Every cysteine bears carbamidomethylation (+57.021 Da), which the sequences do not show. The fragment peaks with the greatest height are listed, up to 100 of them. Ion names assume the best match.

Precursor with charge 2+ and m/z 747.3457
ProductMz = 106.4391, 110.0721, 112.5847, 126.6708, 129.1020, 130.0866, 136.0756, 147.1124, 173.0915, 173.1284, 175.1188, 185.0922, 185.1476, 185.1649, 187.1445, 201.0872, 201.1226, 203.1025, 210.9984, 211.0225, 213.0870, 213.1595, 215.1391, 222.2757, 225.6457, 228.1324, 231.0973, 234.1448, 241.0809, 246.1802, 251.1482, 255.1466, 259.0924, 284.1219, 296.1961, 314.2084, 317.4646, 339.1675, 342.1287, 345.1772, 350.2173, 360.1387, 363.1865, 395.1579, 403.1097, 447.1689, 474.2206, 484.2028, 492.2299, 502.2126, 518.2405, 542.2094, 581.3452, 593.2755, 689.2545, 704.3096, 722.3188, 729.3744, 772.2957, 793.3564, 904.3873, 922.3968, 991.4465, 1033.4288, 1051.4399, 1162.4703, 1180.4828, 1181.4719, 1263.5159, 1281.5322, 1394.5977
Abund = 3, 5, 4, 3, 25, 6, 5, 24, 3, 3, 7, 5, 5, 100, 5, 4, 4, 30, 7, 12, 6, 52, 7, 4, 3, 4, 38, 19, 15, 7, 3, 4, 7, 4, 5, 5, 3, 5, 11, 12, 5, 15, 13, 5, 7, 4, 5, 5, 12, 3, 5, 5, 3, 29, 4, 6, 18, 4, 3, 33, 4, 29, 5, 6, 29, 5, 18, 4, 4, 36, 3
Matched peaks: 129.10 (y1-H2O), 130.09 (y1-NH3), 147.11 (y1), 173.09 (int(EA-CO)), 185.16 (a2), 187.14 (int(LT-CO)), 201.09 (int(EA)), 203.10 (int(TE-CO)), 213.09 (int(TE-H2O)), 213.16 (b2), 215.14 (int(LT)), 231.10 (int(TE)), 234.14 (y2), 241.08 (int(EE-H2O)), 259.09 (int(EE)), 296.20 (b3-H2O), 314.21 (b3), 342.13 (int(TEE-H2O)), 345.18 (y3-H2O), 360.14 (int(TEE)), 363.19 (y3), 447.17 (int(TEES)), 474.22 (y4-H2O), 492.23 (y4), 593.28 (y5), 704.31 (y6-H2O), 722.32 (y6), 793.36 (y7), 904.39 (y8-H2O), 922.40 (y8), 1033.43 (y9-H2O), 1051.44 (y9), 1162.47 (y10-H2O), 1180.48 (y10), 1263.52 (y11-H2O), 1281.53 (y11)
Likeliest peptide: VLTEEEAETEESK
Certainty: secure, 99%
Elemental formula: C61H100N14O29
Theoretical neutral mass: 1492.6781 Da
Mass error: -0.8 ppm
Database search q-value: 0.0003

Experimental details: Proteolytic enzyme: trypsin. Recorded on Q Exactive HF.